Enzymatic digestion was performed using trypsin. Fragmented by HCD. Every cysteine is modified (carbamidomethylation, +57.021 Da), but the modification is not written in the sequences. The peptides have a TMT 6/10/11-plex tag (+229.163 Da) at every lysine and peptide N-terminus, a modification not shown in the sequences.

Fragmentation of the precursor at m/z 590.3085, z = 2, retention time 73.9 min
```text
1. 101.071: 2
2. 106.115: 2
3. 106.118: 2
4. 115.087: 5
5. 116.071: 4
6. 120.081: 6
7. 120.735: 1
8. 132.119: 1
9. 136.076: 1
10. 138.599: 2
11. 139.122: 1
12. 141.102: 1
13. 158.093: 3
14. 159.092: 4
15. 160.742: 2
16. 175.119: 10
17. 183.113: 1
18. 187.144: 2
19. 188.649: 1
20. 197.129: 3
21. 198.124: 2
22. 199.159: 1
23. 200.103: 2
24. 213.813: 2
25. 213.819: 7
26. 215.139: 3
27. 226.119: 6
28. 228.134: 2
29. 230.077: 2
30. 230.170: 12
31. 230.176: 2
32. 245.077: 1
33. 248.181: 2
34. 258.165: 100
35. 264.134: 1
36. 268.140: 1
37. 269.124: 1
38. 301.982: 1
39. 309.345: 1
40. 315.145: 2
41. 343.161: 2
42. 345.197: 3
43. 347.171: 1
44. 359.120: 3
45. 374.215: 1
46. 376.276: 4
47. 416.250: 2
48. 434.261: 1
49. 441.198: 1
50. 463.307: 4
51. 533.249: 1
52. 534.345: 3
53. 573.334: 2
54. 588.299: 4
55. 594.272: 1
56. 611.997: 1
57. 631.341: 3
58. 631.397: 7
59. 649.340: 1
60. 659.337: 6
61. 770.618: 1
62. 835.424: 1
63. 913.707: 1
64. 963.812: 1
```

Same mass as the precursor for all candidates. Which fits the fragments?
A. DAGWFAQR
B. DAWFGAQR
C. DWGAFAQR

The answer is C, DWGAFAQR.

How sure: high
Ion assignments:
101.07 → immonium Q
120.08 → immonium F
158.09 → y1-NH3
159.09 → immonium W
175.12 → y1
230.17 → intact tag
345.20 → b1
374.22 → y3
588.30 → b3
631.34 → a4
649.34 → y6
659.34 → b4
835.42 → y7